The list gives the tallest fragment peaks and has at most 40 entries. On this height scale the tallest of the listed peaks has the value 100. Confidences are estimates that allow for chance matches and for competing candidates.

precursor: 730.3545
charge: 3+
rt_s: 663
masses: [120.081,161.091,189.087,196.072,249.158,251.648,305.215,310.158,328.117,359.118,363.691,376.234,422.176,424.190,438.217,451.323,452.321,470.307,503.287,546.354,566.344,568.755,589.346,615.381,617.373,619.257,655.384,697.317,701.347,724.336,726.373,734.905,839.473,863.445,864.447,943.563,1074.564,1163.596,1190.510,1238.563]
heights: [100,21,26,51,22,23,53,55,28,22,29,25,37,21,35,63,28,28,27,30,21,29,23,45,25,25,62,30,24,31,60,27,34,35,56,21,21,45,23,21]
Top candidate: NSGSC(cam)LGGDEIFLLC(cam)DK(tmtpro)
ID confidence: 85%
Monoisotopic mass: 2188.0465 Da | Error: -2.2 ppm | Explained intensity: 31% | Source protein: Transcription factor p65 (RELA, Q04206) | Residues the ladder does not order: N1-L6, G7-L13
Peak annotations:
m/z 120.081: imm. F
m/z 305.215: whole tag
m/z 359.118: GGDE internal
m/z 363.691: y3(2+)
m/z 451.323: y1
m/z 503.287: EIFL internal
m/z 566.344: y2
m/z 619.257: b6
m/z 726.373: y3
m/z 839.473: y4

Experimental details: organism=Homo sapiens. Experimental condition: run type: fraction series; material: spinal cord tissue; extract: high-pH reversed-phase peptide fraction; fraction: 55. Cleaved with trypsin. Mass spectrometer: Orbitrap Astral. Fragmentation method: HCD.